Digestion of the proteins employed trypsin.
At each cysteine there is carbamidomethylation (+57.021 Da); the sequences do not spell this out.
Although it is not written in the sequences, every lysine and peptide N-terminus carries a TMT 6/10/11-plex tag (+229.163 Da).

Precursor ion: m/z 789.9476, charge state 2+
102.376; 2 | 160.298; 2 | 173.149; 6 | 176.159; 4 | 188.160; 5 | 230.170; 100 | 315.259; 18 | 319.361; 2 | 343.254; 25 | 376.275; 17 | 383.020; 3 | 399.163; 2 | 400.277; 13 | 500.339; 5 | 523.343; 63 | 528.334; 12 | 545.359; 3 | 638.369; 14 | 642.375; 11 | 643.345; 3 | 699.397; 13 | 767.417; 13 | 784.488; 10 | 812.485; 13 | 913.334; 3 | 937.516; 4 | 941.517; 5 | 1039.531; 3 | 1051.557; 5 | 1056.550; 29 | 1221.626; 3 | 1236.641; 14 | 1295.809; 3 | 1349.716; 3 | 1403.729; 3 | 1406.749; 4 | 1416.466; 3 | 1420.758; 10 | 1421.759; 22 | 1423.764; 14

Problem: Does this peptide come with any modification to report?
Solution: Modifications to report: none.

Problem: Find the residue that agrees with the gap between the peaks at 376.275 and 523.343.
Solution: Gap 147.068: phenylalanine (F), residue mass 147.068.

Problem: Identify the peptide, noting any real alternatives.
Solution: LGQNGIEDFK
Certainty: 0.99
Other possibilities: none close

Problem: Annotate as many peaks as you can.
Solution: 376.28 y1, 523.34 y2, 638.37 y3, 767.42 y4, 937.52 y6, 1051.56 y7, 1236.64 y9, 343.25 b1, 400.28 b2, 528.33 b3, 642.38 b4, 699.40 b5, 812.49 b6, 941.52 b7, 1056.55 b8, 1039.53 b8-NH3, 315.26 a1, 500.34 a3, 784.49 a6, 230.17 intact tag

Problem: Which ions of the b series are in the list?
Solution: b1, b2, b3, b4, b5, b6, b7 and b8.

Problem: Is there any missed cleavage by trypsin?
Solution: Missed cleavages: none.

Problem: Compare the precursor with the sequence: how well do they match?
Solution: Calculated m/z 789.9482 implies an error of -0.8 ppm.

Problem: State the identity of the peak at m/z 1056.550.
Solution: The ion b8 accounts for m/z 1056.550: the first 8 residues (LGQNGIED), charge 1+.